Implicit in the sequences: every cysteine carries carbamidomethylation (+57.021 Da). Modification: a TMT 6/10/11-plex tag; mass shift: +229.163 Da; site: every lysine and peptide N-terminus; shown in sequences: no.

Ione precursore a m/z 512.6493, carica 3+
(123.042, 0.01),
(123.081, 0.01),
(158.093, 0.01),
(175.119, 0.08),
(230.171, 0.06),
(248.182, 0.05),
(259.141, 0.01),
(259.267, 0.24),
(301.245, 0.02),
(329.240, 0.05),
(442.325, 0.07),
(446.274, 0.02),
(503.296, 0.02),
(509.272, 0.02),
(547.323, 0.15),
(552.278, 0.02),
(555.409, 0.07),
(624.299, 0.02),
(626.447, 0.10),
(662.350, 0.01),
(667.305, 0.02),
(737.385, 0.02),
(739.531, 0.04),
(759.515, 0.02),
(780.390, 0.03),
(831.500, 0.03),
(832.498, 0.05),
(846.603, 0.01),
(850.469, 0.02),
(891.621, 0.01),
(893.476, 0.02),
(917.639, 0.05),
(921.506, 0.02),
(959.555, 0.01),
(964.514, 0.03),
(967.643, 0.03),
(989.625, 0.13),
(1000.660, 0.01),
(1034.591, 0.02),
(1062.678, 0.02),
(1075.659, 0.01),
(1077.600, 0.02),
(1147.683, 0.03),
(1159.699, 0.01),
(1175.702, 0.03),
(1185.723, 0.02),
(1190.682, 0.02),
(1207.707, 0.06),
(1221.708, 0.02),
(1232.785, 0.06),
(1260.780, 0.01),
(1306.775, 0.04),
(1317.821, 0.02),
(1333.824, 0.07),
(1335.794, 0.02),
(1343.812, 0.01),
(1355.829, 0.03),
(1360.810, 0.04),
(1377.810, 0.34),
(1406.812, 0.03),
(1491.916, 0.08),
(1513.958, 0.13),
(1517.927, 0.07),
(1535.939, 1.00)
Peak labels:
* 158.09 = y1-NH3
* 175.12 = y1
* 230.17 = tag ion
* 259.14 = y2-NH3
* 301.25 = a1
* 329.24 = b1
* 442.33 = b2
* 446.27 = y4
* 547.32 = y5
* 555.41 = b3
* 626.45 = b4
* 667.31 = y6-NH3
* 739.53 = b5
* 780.39 = y7-NH3
* 893.48 = y8-NH3
* 964.51 = y9-NH3
* 989.63 = b7
* 1077.60 = y10-NH3
* 1190.68 = y11-NH3
* 1207.71 = y11
* 1232.79 = a10
* 1260.78 = b10
* 1343.81 = b11-H2O
* 1535.94 = p
First choice: VLLALIDTGLTR with a sodium ion in place of a proton (+21.982 Da); the site is not settled
Chance of being right: 90%
Protein: Adenylosuccinate lyase (purB, P12047); Residues: 357-368; Measured neutral mass: 1534.926 Da

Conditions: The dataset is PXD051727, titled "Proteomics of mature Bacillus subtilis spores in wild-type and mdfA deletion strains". The sample was taken from Bacillus subtilis PY79. Recorded for this sample: strain: PY79; material: mature spores; extract: high pH reversed-phase peptide fraction; fraction: 8. Digestion of the proteins employed trypsin. Tandem mass spectra were obtained on Orbitrap Fusion.